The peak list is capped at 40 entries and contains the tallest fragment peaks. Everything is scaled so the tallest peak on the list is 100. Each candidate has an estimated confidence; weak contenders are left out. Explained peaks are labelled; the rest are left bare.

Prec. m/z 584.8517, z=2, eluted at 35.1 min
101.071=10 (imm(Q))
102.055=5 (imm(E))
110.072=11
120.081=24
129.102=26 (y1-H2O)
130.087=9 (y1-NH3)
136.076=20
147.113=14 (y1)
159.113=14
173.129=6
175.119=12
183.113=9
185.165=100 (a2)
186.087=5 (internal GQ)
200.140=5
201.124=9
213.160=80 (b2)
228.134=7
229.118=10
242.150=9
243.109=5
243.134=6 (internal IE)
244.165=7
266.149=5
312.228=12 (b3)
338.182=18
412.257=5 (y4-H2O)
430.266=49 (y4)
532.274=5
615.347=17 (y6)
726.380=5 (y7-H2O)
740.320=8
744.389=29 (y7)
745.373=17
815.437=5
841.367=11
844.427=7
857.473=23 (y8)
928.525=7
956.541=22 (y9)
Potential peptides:
- VIVIEGQPSVK (confidence 0.99)
Precursor error: +2.2 ppm
Intensity explained: 64%
Bond coverage: 6 of 10
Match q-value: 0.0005
Source protein: Protein Pixie (pix, Q9VSS1)
Position in protein: 540-550

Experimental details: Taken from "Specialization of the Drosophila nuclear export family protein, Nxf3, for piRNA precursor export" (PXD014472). Sampled organism(s): Drosophila melanogaster. Ovaries from about 100 w1118 flies lysed in RIPA buffer, Nxf3 immunoprecipitated with an antibody on protein A/G magnetic beads, trypsin-digested on beads, analysed on a Q Exactive HF and searched with SequestHT in Proteome Discoverer 2.2. Sample details: strain: w1118; material: ovary; genotype: wild type (control); time: 3-5 days old; treatment: Nxf3 immunoprecipitation; extract: anti-Nxf3 immunoprecipitate, on-bead trypsin digest. Digestion enzyme: trypsin. Instrument used: Q Exactive HF. Fragmentation used: HCD.